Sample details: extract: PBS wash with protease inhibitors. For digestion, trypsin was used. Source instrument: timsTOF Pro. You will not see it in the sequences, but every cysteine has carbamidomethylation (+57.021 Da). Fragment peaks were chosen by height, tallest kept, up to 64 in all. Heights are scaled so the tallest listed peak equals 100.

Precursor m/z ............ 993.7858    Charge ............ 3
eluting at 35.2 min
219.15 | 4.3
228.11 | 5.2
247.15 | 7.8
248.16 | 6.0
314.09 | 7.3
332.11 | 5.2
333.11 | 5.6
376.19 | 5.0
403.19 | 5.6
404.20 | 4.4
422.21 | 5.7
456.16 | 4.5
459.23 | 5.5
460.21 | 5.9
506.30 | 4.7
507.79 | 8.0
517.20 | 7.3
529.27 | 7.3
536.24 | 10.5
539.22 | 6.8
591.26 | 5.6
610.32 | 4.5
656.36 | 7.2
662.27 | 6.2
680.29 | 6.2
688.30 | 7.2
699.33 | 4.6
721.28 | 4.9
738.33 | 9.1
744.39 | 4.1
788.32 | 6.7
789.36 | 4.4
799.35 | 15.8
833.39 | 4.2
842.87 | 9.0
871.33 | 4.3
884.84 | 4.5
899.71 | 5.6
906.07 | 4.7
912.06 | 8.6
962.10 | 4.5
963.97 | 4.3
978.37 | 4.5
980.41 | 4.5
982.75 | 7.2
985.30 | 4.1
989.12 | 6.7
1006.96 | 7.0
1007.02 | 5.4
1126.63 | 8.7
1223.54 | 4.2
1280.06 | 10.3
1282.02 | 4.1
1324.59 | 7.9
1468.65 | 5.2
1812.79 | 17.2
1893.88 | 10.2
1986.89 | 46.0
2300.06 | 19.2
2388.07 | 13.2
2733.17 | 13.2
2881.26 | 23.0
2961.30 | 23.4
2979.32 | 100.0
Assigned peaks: no ion series assigned
ID: none found